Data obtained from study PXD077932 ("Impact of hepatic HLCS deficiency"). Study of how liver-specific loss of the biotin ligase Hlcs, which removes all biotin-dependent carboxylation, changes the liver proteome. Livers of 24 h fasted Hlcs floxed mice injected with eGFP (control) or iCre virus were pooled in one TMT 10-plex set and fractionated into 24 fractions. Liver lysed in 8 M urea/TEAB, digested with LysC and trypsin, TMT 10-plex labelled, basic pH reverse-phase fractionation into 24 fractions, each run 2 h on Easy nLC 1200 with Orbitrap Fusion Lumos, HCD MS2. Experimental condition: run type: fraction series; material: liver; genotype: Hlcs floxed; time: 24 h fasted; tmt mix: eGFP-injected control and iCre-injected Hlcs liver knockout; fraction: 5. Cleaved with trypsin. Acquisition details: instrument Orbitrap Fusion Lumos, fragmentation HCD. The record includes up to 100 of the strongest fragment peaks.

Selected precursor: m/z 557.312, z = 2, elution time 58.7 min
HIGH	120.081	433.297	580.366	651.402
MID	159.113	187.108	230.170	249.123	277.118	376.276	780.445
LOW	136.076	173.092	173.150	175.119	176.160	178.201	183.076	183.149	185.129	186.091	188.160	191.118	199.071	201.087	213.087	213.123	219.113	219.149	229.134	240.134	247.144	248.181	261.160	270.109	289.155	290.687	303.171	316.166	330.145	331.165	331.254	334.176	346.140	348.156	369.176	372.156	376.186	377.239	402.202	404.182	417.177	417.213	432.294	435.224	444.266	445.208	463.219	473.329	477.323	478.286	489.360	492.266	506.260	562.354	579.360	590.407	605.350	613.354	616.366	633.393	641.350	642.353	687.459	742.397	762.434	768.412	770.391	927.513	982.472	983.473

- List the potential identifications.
  SVFEAFGK(tmt)
Match probability: 0.99

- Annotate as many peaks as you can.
  433.297 y2 | 580.366 y3 | 120.081 imm. F | 651.402 y4 | 277.118 internal FE | 159.113 a2 | 249.123 internal FE-CO | 376.276 y1 | 780.445 y5 | 187.108 b2 | 230.170 tag ion | 348.156 internal FEA | 927.513 y6 | 762.434 y5-H2O | 334.176 b3 | 316.166 b3-H2O | 191.118 internal AF-CO | 463.219 b4 | 201.087 internal EA | 219.149 internal VF-CO | 330.145 internal FEA-H2O | 445.208 b4-H2O | 247.144 internal VF | 183.076 internal EA-H2O | 435.224 a4 | 173.092 internal EA-CO | 376.186 internal VFE | 562.354 y3-H2O | 219.113 internal AF | 633.393 y4-H2O

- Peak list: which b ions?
  b2, b3 and b4.

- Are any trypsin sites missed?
  No missed sites.